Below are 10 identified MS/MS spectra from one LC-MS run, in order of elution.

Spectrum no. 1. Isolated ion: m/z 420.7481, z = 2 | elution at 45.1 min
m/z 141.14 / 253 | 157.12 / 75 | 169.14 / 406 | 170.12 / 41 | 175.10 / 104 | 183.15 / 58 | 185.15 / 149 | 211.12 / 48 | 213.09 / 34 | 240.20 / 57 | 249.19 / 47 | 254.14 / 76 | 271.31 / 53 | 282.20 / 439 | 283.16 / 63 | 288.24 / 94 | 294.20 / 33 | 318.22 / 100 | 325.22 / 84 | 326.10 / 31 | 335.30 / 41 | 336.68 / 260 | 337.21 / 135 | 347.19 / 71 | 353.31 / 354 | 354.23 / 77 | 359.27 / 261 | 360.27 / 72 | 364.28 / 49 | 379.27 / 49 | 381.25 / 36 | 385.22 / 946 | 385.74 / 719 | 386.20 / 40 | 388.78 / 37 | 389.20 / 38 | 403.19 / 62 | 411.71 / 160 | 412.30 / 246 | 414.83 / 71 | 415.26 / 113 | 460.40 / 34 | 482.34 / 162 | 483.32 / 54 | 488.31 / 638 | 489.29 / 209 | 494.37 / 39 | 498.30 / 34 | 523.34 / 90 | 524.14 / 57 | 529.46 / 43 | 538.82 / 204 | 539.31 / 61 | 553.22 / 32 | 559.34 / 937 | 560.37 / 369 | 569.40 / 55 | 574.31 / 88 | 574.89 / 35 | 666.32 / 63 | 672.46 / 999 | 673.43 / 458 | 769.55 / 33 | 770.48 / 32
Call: APLAEALR [99%]
Chemical formula: C37H65N11O11 | Species: Prymnesium parvum
Assigned peaks: 141.14 -> a2, 157.12 -> y1-H2O, 169.14 -> b2, 175.10 -> y1, 254.14 -> a3, 282.20 -> b3, 288.24 -> y2, 325.22 -> a4, 335.30 -> b4-H2O, 336.68 -> y6++, 353.31 -> b4, 354.23 -> b4 iso1, 359.27 -> y3, 360.27 -> y3 iso1, 385.22 -> y7++, 411.71 -> prec-H2O++, 482.34 -> b5, 483.32 -> b5 iso1, 488.31 -> y4, 489.29 -> y4 iso1, 559.34 -> y5, 560.37 -> y5 iso1, 666.32 -> b7, 672.46 -> y6, 673.43 -> y6 iso1, 769.55 -> y7

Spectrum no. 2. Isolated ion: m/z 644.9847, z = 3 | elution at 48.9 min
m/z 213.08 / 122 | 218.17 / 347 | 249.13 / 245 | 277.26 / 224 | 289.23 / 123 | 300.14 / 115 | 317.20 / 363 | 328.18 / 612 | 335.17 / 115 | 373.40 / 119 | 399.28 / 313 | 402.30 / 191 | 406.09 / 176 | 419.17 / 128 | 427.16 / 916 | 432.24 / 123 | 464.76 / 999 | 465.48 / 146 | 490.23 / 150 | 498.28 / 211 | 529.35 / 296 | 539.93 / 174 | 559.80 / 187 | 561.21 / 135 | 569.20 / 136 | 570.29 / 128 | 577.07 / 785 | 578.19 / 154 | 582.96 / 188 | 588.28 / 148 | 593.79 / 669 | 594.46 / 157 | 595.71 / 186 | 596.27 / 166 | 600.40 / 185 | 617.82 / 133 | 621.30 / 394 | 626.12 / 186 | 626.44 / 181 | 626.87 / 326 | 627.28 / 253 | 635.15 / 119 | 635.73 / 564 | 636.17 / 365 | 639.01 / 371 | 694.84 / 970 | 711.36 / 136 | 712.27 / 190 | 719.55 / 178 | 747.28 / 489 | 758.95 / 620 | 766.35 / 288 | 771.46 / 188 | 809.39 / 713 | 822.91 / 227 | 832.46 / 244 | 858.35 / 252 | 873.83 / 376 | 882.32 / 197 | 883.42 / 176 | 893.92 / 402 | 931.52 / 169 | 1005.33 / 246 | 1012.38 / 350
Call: ADETKSDEELRQELAAK [99%]
Chemical formula: C79H133N23O33 | Species: Prymnesium parvum
Assigned peaks: 218.17 -> y2, 289.23 -> y3, 402.30 -> y4, 464.76 -> y8++, 529.35 -> y9++, 559.80 -> b10++, 593.79 -> y10++, 621.30 -> y16+++, 639.01 -> prec-H2O+++, 694.84 -> y12++, 747.28 -> b7, 758.95 -> y13++, 766.35 -> b13++, 809.39 -> y14++, 822.91 -> b14++, 858.35 -> b15++ or b8-H2O, 873.83 -> y15++, 893.92 -> b16++, 931.52 -> y16++, 1005.33 -> b9

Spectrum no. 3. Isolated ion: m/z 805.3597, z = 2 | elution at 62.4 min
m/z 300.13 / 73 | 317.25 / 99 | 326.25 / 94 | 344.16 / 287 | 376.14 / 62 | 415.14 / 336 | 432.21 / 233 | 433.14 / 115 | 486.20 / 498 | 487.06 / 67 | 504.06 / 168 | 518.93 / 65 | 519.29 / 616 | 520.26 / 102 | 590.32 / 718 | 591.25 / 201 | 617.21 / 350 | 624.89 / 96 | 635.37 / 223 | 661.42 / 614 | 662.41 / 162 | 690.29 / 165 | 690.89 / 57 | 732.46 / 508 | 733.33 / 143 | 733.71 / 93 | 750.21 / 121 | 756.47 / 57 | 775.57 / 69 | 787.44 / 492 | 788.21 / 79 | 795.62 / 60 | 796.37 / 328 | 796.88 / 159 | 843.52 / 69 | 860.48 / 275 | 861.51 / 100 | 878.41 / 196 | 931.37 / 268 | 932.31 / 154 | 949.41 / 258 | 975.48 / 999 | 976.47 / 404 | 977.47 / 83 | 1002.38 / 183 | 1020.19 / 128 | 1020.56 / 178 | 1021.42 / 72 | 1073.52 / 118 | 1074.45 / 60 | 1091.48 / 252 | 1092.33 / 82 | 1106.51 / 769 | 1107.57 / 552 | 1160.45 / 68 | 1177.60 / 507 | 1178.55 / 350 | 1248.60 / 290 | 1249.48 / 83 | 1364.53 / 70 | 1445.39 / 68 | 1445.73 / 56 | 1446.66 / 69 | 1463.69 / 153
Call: ETMAAMDQAAASDAVK [99%]
Chemical formula: C64H108N18O26S2 | Species: Prymnesium parvum
Assigned peaks: 300.13 -> y3-NH3, 317.25 -> y3, 344.16 -> b3-H2O, 415.14 -> b4-H2O, 432.21 -> y4, 486.20 -> b5-H2O, 487.06 -> b5-H2O iso1, 519.29 -> y5, 520.26 -> y5 iso1, 590.32 -> y6, 591.25 -> y6 iso1, 617.21 -> b6-H2O, 624.89 -> y13++, 635.37 -> b6, 661.42 -> y7, 662.41 -> y7 iso1, 690.29 -> y14++, 732.46 -> y8, 733.33 -> y8 iso1, 750.21 -> b7, 796.37 -> prec-H2O++, 843.52 -> y9-NH3, 860.48 -> y9, 861.51 -> y9 iso1, 878.41 -> b8, 931.37 -> b9-H2O, 932.31 -> b9-H2O iso1, 949.41 -> b9, 975.48 -> y10, 976.47 -> y10 iso1, 1002.38 -> b10-H2O, 1020.56 -> b10, 1021.42 -> b10 iso1, 1073.52 -> b11-H2O, 1091.48 -> b11, 1092.33 -> b11 iso1, 1106.51 -> y11, 1107.57 -> y11 iso1, 1160.45 -> b12-H2O, 1177.60 -> y12, 1248.60 -> y13, 1249.48 -> y13 iso1, 1364.53 -> b14, 1445.73 -> b15-H2O, 1446.66 -> b15-NH3, 1463.69 -> b15

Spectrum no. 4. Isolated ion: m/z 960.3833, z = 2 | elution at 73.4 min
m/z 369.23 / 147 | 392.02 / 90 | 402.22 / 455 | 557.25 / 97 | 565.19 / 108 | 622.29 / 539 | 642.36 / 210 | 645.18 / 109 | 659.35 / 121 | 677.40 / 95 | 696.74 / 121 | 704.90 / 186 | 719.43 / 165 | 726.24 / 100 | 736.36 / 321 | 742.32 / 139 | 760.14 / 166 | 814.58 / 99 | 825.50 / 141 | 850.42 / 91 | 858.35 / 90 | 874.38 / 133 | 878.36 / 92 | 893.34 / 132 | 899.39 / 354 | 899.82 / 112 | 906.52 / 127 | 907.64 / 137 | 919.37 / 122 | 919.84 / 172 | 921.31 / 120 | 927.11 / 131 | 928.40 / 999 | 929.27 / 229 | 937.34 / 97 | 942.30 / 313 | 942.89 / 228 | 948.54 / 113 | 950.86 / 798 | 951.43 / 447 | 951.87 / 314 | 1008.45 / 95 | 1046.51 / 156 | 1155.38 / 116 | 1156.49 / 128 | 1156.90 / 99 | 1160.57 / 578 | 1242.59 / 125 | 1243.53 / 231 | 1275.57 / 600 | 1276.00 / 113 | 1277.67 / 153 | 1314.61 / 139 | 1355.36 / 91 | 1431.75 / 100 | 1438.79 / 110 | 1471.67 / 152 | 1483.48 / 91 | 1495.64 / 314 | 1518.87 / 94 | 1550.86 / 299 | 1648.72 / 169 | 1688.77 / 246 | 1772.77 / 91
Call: M[Oxidation]GGYGYDNM[Oxidation]YNGYGLGR [99%]
Chemical formula: C82H114N22O28S2 | Species: Prymnesium parvum
Assigned peaks: 402.22 -> y4, 565.19 -> y5, 622.29 -> y6, 645.18 -> b6, 736.36 -> y7, 742.32 -> b7-H2O, 760.14 -> b7, 858.35 -> y15++, 874.38 -> b8, 899.39 -> y8, 951.43 -> prec-H2O++, 1046.51 -> y9, 1160.57 -> y10, 1275.57 -> y11, 1355.36 -> b12, 1495.64 -> y13, 1688.77 -> b15, 1772.77 -> y16

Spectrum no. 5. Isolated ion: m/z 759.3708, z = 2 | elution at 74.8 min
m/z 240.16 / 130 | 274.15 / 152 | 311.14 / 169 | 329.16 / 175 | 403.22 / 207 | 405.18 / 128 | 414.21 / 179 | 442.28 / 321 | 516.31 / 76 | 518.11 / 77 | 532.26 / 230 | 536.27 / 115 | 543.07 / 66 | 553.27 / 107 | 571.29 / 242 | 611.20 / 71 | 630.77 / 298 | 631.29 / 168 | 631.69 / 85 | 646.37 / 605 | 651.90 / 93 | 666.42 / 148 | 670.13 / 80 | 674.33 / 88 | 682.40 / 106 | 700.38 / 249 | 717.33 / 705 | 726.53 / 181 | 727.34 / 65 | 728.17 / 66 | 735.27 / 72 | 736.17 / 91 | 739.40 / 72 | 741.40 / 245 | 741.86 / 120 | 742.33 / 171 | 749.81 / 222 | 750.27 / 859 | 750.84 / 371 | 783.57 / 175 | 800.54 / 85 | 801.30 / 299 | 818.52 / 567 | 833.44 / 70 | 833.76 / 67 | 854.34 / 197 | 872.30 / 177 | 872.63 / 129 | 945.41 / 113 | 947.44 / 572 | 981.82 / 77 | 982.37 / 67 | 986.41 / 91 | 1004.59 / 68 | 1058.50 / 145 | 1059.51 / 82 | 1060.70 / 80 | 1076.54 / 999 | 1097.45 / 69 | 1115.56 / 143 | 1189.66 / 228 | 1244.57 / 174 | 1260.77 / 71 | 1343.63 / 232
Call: GLSAIEETANEEVR [99%]
Chemical formula: C62H104N18O26 | Species: Prymnesium parvum
Assigned peaks: 240.16 -> b3-H2O, 274.15 -> y2, 311.14 -> b4-H2O, 329.16 -> b4, 403.22 -> y3, 414.21 -> a5, 442.28 -> b5, 532.26 -> y4, 553.27 -> b6-H2O, 571.29 -> b6, 630.77 -> y11++, 646.37 -> y5, 674.33 -> y12++, 682.40 -> b7-H2O, 700.38 -> b7, 717.33 -> y6, 750.27 -> prec-H2O++, 801.30 -> b8, 818.52 -> y7, 854.34 -> b9-H2O, 872.30 -> b9, 947.44 -> y8, 986.41 -> b10, 1058.50 -> y9-H2O, 1059.51 -> y9-H2O iso1, 1076.54 -> y9, 1097.45 -> b11-H2O, 1115.56 -> b11, 1189.66 -> y10, 1244.57 -> b12, 1260.77 -> y11, 1343.63 -> b13

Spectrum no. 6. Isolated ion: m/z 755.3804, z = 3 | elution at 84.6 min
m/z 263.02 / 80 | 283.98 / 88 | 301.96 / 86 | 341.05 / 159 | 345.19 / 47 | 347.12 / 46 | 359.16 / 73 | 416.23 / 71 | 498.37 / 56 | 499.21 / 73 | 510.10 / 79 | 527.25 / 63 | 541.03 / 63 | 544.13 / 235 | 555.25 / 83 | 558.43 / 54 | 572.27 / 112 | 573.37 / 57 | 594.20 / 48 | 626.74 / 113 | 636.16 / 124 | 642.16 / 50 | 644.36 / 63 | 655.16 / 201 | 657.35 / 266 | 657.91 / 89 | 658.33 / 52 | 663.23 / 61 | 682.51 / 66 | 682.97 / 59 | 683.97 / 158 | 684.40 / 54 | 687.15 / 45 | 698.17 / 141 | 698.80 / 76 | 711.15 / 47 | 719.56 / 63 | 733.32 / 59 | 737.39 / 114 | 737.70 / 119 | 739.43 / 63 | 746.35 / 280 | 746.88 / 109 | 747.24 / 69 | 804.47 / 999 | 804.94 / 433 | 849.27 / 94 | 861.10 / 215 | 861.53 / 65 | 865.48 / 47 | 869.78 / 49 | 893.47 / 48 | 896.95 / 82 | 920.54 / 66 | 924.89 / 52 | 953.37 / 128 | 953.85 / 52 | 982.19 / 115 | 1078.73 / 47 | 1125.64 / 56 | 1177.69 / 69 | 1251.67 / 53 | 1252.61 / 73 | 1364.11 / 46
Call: [Acetyl]-GDSGGQLPFGLDHNSIKPGAVR [90%]
Chemical formula: C98H154N30O32 | Species: Prymnesium parvum
Assigned peaks: 283.98 -> b3-H2O, 301.96 -> b3, 341.05 -> b4-H2O, 345.19 -> y3, 359.16 -> b4, 416.23 -> b5, 499.21 -> y5, 544.13 -> b6, 636.16 -> y18+++, 655.16 -> y19+++, 657.35 -> b7, 682.51 -> y13++, 683.97 -> y20+++, 719.56 -> b14++, 737.39 -> b8-NH3, 746.88 -> y14-H2O++, 804.47 -> y15++, 861.10 -> y16++, 924.89 -> y17++, 953.37 -> y18++, 982.19 -> y19++, 1078.73 -> y10

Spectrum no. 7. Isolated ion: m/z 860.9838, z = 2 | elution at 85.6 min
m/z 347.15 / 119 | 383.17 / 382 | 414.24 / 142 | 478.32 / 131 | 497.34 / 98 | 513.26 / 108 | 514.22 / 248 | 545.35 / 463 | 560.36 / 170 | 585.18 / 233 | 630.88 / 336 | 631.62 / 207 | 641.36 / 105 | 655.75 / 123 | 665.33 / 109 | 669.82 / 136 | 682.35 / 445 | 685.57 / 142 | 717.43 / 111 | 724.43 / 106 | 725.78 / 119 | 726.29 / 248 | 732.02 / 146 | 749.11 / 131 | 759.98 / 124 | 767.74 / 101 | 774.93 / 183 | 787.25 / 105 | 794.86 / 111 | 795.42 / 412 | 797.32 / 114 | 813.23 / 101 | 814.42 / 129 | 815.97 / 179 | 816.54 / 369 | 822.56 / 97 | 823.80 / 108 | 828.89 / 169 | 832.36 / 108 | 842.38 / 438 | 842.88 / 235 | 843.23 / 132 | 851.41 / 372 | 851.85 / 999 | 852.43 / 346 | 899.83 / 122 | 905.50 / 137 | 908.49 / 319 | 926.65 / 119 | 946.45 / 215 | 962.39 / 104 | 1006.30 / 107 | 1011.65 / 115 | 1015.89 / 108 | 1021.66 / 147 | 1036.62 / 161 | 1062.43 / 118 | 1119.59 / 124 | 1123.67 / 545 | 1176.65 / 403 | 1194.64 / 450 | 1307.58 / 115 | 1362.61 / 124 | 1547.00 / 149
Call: ATQLLASQILHGEALR [99%]
Chemical formula: C75H129N23O23 | Species: Prymnesium parvum
Assigned peaks: 414.24 -> b4, 545.35 -> y5, 665.33 -> y6-NH3, 682.35 -> y6, 717.43 -> b14++, 774.93 -> y14++, 795.42 -> y7, 851.85 -> prec-H2O++, 908.49 -> y8, 926.65 -> b9, 1011.65 -> a10, 1021.66 -> b10-H2O, 1036.62 -> y9, 1123.67 -> y10, 1176.65 -> b11, 1194.64 -> y11, 1307.58 -> y12, 1362.61 -> b13

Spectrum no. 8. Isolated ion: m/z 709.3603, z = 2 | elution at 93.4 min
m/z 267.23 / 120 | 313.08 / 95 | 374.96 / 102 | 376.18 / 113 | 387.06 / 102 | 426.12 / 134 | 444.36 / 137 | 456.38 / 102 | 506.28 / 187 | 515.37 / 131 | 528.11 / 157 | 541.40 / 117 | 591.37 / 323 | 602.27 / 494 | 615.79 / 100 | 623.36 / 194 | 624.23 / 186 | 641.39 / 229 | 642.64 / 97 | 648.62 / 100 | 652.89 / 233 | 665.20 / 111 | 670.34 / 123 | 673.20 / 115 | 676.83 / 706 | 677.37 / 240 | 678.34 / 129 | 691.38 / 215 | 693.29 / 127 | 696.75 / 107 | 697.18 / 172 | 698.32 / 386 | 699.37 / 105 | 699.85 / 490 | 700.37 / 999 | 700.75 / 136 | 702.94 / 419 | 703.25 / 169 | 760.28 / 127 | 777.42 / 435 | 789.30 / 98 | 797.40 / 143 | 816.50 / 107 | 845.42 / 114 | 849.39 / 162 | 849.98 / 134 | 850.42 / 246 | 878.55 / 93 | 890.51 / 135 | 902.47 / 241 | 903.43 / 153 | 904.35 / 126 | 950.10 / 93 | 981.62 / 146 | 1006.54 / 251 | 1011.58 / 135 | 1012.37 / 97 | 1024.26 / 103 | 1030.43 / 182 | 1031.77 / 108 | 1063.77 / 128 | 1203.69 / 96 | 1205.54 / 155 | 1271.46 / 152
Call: [Acetyl]-ATPDTLADPYALK [99%]
Chemical formula: C64H100N14O22 | Species: Prymnesium parvum
Assigned peaks: 528.11 -> b5, 591.37 -> y5, 602.27 -> y11++, 623.36 -> b6-H2O, 641.39 -> b6, 652.89 -> y12++, 700.37 -> prec-H2O++, 777.42 -> y7, 890.51 -> y8, 1203.69 -> y11, 1271.46 -> b12

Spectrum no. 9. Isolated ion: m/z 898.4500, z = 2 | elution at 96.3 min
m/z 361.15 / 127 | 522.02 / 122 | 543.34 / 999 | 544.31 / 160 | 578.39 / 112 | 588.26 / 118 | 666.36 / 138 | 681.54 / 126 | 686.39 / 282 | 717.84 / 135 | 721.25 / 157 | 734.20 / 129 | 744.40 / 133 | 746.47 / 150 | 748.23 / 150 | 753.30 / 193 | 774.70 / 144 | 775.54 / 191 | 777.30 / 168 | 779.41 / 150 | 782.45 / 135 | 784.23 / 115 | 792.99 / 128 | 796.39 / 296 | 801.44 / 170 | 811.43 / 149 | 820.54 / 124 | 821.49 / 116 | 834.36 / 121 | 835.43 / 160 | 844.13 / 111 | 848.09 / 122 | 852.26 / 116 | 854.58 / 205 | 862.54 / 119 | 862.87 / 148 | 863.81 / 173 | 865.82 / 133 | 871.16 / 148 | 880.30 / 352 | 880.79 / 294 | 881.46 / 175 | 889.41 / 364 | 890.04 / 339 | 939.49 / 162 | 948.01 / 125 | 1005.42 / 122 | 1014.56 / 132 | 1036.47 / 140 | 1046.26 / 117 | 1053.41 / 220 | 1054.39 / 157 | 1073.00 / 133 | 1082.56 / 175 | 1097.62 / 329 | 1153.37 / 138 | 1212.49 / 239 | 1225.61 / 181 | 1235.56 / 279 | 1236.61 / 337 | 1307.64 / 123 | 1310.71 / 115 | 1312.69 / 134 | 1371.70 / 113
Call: [Gln->pyro-Glu]-QMLGATNPQESLPGTIR [90%]
Chemical formula: C76H126N22O26S | Species: Prymnesium parvum
Assigned peaks: 543.34 -> y5, 544.31 -> y5 iso1, 779.41 -> b8-NH3, 796.39 -> b8, 889.41 -> prec-H2O++, 1036.47 -> b10-NH3, 1053.41 -> b10, 1054.39 -> b10 iso1, 1097.62 -> y10, 1235.56 -> b12-H2O, 1236.61 -> b12-NH3, 1312.69 -> y12

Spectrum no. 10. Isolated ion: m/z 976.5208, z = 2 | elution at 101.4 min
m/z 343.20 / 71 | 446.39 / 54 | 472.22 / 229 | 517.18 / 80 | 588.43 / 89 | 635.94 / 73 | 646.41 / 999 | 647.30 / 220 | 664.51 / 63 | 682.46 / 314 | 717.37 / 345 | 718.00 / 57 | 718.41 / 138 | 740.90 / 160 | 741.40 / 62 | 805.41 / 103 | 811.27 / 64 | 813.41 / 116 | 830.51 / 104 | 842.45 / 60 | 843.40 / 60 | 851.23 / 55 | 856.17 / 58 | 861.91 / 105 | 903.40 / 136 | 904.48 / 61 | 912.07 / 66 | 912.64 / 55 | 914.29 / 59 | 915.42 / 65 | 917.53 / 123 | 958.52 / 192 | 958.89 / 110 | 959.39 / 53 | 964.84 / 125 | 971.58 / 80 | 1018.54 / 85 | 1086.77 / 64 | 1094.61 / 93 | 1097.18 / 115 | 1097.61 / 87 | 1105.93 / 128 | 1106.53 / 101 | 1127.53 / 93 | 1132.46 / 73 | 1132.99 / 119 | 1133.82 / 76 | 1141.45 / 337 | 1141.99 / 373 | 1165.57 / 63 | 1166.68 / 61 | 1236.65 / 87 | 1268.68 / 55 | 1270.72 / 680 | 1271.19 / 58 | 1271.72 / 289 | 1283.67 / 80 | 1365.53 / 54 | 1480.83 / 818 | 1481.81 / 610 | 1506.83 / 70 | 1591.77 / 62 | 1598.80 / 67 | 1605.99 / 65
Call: TQLEPLPSDGAALAAAVTAR [99%]
Chemical formula: C84H142N24O29 | Species: Prymnesium parvum
Assigned peaks: 343.20 -> b3, 446.39 -> y4, 472.22 -> b4, 517.18 -> y5, 588.43 -> y6, 635.94 -> y14++, 664.51 -> b6-H2O, 682.46 -> b6, 740.90 -> y16++, 805.41 -> y17++, 843.40 -> y9, 861.91 -> y18++, 971.58 -> y11, 1086.77 -> y12, 1270.72 -> y14, 1480.83 -> y16, 1481.81 -> y16 iso1, 1506.83 -> b16, 1591.77 -> y17-H2O, 1605.99 -> b17

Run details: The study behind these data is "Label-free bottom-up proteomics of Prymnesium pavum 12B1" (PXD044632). The sample derives from Prymnesium parvum. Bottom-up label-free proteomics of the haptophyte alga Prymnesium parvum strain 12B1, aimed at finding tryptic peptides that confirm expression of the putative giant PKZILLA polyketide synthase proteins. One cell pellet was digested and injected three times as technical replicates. Sample details: strain: 12B1; material: lyophilized cell pellet; extract: tryptic peptides (urea/SDS lysate). Digestion of the proteins employed trypsin. Acquired on Orbitrap Fusion with CID. Fragments were measured at unit resolution, so match them within 0.5 m/z.